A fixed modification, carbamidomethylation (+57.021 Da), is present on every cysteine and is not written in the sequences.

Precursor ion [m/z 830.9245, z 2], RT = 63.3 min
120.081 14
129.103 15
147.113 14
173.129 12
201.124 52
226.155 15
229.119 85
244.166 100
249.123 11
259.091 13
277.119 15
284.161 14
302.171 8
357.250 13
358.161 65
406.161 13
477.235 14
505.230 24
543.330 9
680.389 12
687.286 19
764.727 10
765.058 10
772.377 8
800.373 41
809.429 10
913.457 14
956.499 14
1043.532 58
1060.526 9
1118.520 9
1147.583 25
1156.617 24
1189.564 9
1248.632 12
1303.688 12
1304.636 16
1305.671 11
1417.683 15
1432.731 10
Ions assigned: immonium F = 120.081; y1-18 = 129.103; y1 = 147.113; a2 = 201.124; y2-18 = 226.155; b2 = 229.119; y2 = 244.166; int(EF-28) = 249.123; int(EE) = 259.091; int(EF) = 277.119; y3 = 357.250; b3 = 358.161; int(EEF) = 406.161; a4 = 477.235; b4 = 505.230; y4 = 543.330; y5 = 680.389; y12-18^2 = 772.377; y6 = 809.429; y7 = 956.499; y8 = 1043.532; b9 = 1118.520; y9 = 1156.617; y10 = 1303.688; b11 = 1417.683; y11 = 1432.731
Peptide: VEEFISFEHWLPK (99%)
Molecular formula: C81H113N17O21; Mass error: +2.9 ppm; Cleavages seen: 11 of 12; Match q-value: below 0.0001; Source protein: Glycosyltransferase (GPY51_00300, A0A6L9JIB6); Taxon: Photorhabdus laumondii

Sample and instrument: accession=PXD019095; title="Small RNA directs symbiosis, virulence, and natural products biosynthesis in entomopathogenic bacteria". organism=Photorhabdus laumondii. The protease here was trypsin. Acquired on Q Exactive.